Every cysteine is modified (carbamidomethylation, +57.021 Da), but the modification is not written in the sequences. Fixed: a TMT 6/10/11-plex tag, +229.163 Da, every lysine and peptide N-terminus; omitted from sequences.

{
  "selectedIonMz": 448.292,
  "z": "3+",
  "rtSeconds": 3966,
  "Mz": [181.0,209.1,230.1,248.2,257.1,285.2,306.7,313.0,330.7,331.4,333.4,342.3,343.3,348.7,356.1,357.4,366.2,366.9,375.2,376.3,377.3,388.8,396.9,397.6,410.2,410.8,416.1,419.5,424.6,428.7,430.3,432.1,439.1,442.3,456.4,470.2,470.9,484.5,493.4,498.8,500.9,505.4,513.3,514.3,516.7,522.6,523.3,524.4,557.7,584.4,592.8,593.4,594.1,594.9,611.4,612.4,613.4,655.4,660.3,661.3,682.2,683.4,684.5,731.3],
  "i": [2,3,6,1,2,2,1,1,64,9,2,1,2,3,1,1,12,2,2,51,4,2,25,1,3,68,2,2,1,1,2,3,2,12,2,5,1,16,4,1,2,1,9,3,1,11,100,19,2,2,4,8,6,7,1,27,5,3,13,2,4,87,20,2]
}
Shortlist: {"LLGVAHFK": "very strong"}
PTMs: only the fixed ones
Elemental formula: C59[13C]8H109N13[15N]2O13
Bond coverage: 6 of 7
Protein match: Pigment epithelium-derived factor (SERPINF1, P36955)
Protein positions: 207-214
Protein's organism: Homo sapiens
Measured neutral mass: 1341.854 Da
Residues the ladder does not order: L2-G3
Annotated peaks:
376.3	y1
523.3	y2
660.3	y3
330.7	y3++
731.3	y4
366.2	y4++
343.3	b1
513.3	b3
612.4	b4
683.4	b5
410.8	b6++
484.5	b7++
442.3	parent-H2O+++
377.3	y1 M+1
514.3	b3 M+1
524.4	y2 M+1
613.4	b4 M+1
661.3	y3 M+1
684.5	b5 M+1

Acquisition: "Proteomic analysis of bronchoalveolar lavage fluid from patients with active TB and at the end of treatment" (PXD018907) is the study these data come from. Sample: Homo sapiens. Sample conditions: material: bronchoalveolar lavage fluid supernatant; mixed groups: active TB pretreatment and end of treatment in one TMT set; extract: albumin and IgG depleted, C18 StageTip fractionated peptides; fraction: fraction 9. Digestion was done with trypsin. The measurements used Orbitrap Fusion Lumos as the mass spectrometer and CID for fragmentation. Low-resolution MS/MS; allow 0.5 m/z on fragment masses.